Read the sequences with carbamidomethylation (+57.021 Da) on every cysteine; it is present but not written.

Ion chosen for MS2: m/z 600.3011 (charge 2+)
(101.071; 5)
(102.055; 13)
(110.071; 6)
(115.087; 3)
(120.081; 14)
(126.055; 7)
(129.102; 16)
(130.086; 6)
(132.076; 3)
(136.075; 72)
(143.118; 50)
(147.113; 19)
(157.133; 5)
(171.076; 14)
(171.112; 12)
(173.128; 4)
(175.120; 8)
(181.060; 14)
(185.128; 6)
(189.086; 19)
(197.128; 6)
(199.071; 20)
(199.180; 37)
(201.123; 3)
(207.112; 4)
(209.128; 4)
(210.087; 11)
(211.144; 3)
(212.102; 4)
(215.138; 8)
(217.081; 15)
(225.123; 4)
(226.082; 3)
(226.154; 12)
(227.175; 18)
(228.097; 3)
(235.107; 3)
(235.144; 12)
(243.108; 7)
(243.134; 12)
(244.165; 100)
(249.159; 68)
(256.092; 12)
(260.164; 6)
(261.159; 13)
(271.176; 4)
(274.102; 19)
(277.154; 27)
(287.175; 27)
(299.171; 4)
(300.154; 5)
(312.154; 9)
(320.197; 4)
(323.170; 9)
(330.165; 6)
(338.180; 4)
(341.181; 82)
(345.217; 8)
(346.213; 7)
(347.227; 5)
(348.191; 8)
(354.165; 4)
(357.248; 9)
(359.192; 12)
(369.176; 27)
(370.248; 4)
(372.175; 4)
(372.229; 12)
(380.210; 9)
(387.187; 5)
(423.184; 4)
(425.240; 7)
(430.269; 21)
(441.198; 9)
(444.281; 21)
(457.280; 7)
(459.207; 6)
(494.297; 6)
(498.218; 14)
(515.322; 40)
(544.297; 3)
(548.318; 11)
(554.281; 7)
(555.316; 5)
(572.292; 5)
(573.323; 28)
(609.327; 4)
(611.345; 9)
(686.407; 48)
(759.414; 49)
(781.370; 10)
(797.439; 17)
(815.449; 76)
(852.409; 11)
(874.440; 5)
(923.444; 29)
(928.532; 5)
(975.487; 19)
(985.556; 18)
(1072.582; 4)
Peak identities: 147.11 [y(1)]; 347.23 [y(3)]; 494.30 [y(4)]; 609.33 [y(5)]; 781.37 [y(7)]; 852.41 [y(8)]; 923.44 [y(9)]; 277.15 [b(2)]; 348.19 [b(3)]; 129.10 [y(1)-H2O]; 130.09 [y(1)-NH3]; 354.17 [y(6)-NH3++]; 249.16 [a(2)]; 320.20 [a(3)]; 120.08 [imm(F)]; 136.08 [imm(Y)]
Proposed peptides:
1. YLAAGDDFSIK (99%)
Mods: none
Elemental formula: C55H82N12O18
Theoretical neutral mass: 1198.5870 Da
Share of listed intensity explained: 20%
Order not shown by the fragments: Y1-L2, G5-D6, S9-I10

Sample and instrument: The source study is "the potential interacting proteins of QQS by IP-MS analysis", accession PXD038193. The sample was prepared from Arabidopsis thaliana. Digested with trypsin. Mass spectrometer: LTQ. Fragmentation method: HCD.